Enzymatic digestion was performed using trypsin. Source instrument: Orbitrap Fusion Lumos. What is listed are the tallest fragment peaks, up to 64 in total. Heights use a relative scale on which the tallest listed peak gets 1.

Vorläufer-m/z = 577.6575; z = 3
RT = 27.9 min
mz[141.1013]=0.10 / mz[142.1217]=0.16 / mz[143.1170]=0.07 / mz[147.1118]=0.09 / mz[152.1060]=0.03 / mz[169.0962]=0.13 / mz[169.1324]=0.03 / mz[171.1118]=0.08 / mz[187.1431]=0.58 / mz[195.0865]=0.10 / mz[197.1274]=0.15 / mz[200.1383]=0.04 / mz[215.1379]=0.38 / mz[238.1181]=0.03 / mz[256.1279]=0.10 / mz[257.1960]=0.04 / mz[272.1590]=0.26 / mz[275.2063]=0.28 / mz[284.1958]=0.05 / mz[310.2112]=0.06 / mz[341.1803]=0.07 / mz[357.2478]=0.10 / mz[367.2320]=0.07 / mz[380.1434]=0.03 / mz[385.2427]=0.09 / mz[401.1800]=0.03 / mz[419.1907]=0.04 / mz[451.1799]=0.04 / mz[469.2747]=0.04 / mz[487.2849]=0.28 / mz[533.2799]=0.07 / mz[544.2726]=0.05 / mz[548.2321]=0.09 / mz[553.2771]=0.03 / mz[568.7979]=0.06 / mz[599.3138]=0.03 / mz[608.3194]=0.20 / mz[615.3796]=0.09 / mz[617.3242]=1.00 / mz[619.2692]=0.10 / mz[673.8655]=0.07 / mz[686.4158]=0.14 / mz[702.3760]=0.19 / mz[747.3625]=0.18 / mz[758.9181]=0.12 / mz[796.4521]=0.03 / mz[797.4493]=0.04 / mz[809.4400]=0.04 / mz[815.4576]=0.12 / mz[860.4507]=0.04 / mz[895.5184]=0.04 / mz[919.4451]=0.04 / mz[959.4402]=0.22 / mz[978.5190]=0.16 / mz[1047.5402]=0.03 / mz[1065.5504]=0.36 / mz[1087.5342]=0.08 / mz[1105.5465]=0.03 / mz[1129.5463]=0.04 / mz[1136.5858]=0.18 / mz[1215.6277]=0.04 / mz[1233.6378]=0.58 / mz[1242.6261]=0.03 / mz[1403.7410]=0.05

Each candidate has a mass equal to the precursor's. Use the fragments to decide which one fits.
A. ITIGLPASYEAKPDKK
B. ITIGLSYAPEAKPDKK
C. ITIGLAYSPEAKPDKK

A, which is ITIGLPASYEAKPDKK.

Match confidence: firm
Labelled peaks:
147.1118  y1
275.2063  y2
487.2849  y4
615.3796  y5
686.4158  y6
815.4576  y7
978.5190  y8
1065.5504  y9
533.2799  y9(2+)
1136.5858  y10
568.7979  y10(2+)
1233.6378  y11
617.3242  y11(2+)
673.8655  y12(2+)
1403.7410  y13
702.3760  y13(2+)
758.9181  y14(2+)
809.4400  y15(2+)
215.1379  b2
385.2427  b4
257.1960  y2-H2O
469.2747  y4-H2O
797.4493  y7-H2O
1047.5402  y9-H2O
1215.6277  y11-H2O
608.3194  y11-H2O(2+)
197.1274  b2-H2O
310.2112  b3-H2O
367.2320  b4-H2O
187.1431  a2
357.2478  a4
141.1013  internal PA-CO
143.1170  internal IG-CO
169.0962  internal PA
171.1118  internal IG
200.1383  internal AK
238.1181  internal PAS-H2O
256.1279  internal PAS
272.1590  internal TIG
284.1958  internal IGL
341.1803  internal KPD
380.1434  internal SYE
419.1907  internal PASY
451.1799  internal ASYE
548.2321  internal PASYE
619.2692  internal PASYEA